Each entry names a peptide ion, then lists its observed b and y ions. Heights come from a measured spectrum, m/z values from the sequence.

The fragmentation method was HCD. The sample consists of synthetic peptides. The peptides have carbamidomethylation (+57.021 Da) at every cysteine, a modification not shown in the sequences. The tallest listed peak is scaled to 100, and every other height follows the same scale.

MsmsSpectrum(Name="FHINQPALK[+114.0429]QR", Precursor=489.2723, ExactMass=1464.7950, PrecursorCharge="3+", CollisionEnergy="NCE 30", ions=[(175.1190,9,"y1"),(256.6344,3,"b4^2+"),(273.1613,2,"y3^2+"),(285.1346,33,"b2"),(303.1775,22,"y2"),(320.6637,16,"b5^2+"),(329.7034,7,"y4^2+"),(369.1901,11,"b6^2+"),(398.2187,17,"b3"),(404.7086,4,"b7^2+"),(413.7483,31,"y6^2+"),(512.2616,16,"b4"),(545.3154,62,"y3"),(640.3202,85,"b5"),(646.3489,3,"b10^2+"),(658.3995,100,"y4"),(659.8705,2,"y10^2+"),(729.4366,30,"y5"),(808.4100,11,"b7"),(826.4894,32,"y6"),(921.4941,3,"b8"),(954.5479,1,"y7")])

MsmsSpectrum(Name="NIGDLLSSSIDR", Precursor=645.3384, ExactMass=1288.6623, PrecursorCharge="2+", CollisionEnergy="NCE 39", ions=[(175.1190,59,"y1"),(228.1343,30,"b2"),(285.1557,3,"b3"),(290.1459,7,"y2"),(400.1827,10,"b4"),(403.2299,3,"y3"),(490.2620,7,"y4"),(577.2940,17,"y5"),(664.3260,62,"y6"),(777.4101,44,"y7"),(890.4942,47,"y8"),(1005.5211,16,"y9"),(1062.5426,100,"y10")])

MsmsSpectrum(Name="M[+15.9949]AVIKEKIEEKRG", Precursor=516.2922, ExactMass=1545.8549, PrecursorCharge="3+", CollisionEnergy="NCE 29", ions=[(219.0798,32,"b2"),(318.1482,32,"b3"),(360.2354,16,"y3"),(366.2060,16,"y6^2+"),(430.2534,11,"y7^2+"),(465.2781,11,"b8^2+"),(489.2780,47,"y4"),(558.8222,47,"y9^2+"),(559.3272,21,"b5"),(615.3643,100,"y10^2+"),(618.3206,47,"y5"),(664.8984,89,"y11^2+"),(700.4170,42,"y12^2+"),(731.4046,21,"y6"),(859.4996,5,"y7"),(988.5422,5,"y8")])

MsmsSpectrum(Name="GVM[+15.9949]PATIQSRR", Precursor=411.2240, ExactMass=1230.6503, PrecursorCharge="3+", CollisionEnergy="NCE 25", ions=[(157.0972,12,"b2"),(175.1190,2,"y1"),(304.1326,6,"b3"),(380.7249,2,"y6^2+"),(416.2434,4,"y7^2+"),(464.7698,100,"y8^2+"),(529.2766,2,"b10^2+"),(538.2875,48,"y9^2+")])

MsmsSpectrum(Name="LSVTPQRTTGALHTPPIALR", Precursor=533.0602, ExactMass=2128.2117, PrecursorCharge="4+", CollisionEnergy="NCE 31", ions=[(175.1190,6,"y1"),(201.1234,28,"b2"),(285.1921,5,"y5^2+"),(333.7185,35,"y6^2+"),(359.2401,2,"y3"),(384.2423,1,"y7^2+"),(401.2395,3,"b4"),(452.7718,6,"y8^2+"),(472.3242,2,"y4"),(569.3770,16,"y5"),(577.0004,17,"y16^3+"),(610.6830,14,"y17^3+"),(643.7058,22,"y18^3+"),(652.3740,2,"b19^3+"),(666.4297,100,"y6"),(672.7165,34,"y19^3+"),(732.4019,2,"b14^2+"),(767.4774,27,"y7"),(864.9970,10,"y16^2+"),(904.5363,5,"y8"),(915.5209,3,"y17^2+"),(1112.6058,11,"b11"),(1225.6899,2,"b12")])

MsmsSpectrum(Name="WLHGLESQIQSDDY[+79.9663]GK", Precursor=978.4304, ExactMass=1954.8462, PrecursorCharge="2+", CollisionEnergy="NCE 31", ions=[(204.1343,13,"y2"),(437.2296,43,"b3"),(447.1639,21,"y3"),(494.2510,5,"b4"),(562.1909,19,"y4"),(607.3351,12,"b5"),(677.2178,6,"y5"),(736.3777,13,"b6"),(764.2498,34,"y6"),(828.8487,100,"y14^2+"),(951.4683,7,"b8"),(1005.3925,17,"y8"),(1064.5524,6,"b9"),(1192.6110,8,"b10"),(1220.4830,19,"y10"),(1519.6312,22,"y13")])

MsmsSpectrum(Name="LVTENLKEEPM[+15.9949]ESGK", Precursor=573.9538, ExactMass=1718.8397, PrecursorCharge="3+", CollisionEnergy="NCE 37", ions=[(147.1128,22,"y1"),(204.1343,42,"y2"),(213.1598,74,"b2"),(291.1663,71,"y3"),(314.2074,4,"b3"),(332.6522,12,"y6^2+"),(397.1735,5,"y7^2+"),(420.2089,23,"y4"),(525.7422,21,"y9^2+"),(557.2930,7,"b5"),(567.2443,9,"y5"),(582.2843,19,"y10^2+"),(639.3057,29,"y11^2+"),(664.2971,100,"y6"),(703.8270,13,"y12^2+"),(754.3509,70,"y13^2+"),(793.3397,23,"y7"),(803.8851,13,"y14^2+"),(922.3823,49,"y8"),(1050.4772,38,"y9"),(1163.5613,9,"y10"),(1277.6042,5,"y11")])

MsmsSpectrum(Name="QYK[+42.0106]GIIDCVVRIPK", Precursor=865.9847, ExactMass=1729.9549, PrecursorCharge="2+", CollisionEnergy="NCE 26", ions=[(147.1128,5,"y1"),(244.1656,95,"y2"),(292.1292,24,"b2"),(357.2496,8,"y3"),(462.2347,44,"b3"),(513.3508,38,"y4"),(612.4191,14,"y5"),(632.3402,12,"b5"),(635.3710,10,"y11^2+"),(687.8635,14,"b11^2+"),(720.4238,68,"y12^2+"),(744.4056,29,"b12^2+"),(792.9319,27,"b13^2+"),(801.9554,38,"y13^2+"),(860.4512,10,"b7"),(871.5182,84,"y7"),(986.5452,66,"y8"),(1099.6293,100,"y9"),(1212.7133,10,"y10"),(1269.7347,93,"y11"),(1439.8403,43,"y12"),(1487.8040,46,"b12")])

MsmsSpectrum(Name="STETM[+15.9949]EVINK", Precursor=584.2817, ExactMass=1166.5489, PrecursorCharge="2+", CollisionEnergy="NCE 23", ions=[(147.1128,22,"y1"),(189.0870,47,"b2"),(261.1557,100,"y2"),(318.1296,11,"b3"),(374.2398,76,"y3"),(419.1772,16,"b4"),(425.7206,6,"y7^2+"),(473.3082,19,"y4"),(490.2419,52,"y8^2+"),(540.7657,21,"y9^2+"),(602.3508,25,"y5"),(695.2552,12,"b6"),(749.3862,33,"y6"),(794.3237,37,"b7"),(850.4339,75,"y7"),(907.4077,37,"b8"),(979.4765,73,"y8"),(1021.4507,9,"b9")])

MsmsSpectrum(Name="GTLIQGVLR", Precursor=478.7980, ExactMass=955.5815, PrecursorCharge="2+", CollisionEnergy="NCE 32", ions=[(159.0764,6,"b2"),(175.1190,16,"y1"),(272.1605,15,"b3"),(286.6794,4,"y5^2+"),(288.2030,9,"y2"),(343.2214,4,"y6^2+"),(385.2445,5,"b4"),(387.2714,4,"y3"),(444.2929,65,"y4"),(572.3515,100,"y5"),(685.4355,58,"y6"),(798.5196,16,"y7")])

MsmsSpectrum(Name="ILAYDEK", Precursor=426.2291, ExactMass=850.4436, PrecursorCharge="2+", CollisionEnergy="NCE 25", ions=[(147.1128,2,"y1"),(227.1754,31,"b2"),(276.1554,15,"y2"),(298.2125,3,"b3"),(369.6871,2,"y6^2+"),(391.1823,7,"y3"),(554.2457,10,"y4"),(625.2828,100,"y5"),(738.3668,33,"y6")])

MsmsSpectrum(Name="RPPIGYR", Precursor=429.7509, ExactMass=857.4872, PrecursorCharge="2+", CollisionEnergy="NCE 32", ions=[(175.1190,67,"y1"),(254.1611,10,"b2"),(303.1739,13,"y5^2+"),(338.1823,2,"y2"),(351.7003,49,"y6^2+"),(395.2037,9,"y3"),(464.2980,13,"b4"),(508.2878,8,"y4"),(521.3195,26,"b5"),(605.3406,47,"y5"),(684.3828,24,"b6"),(702.3933,100,"y6")])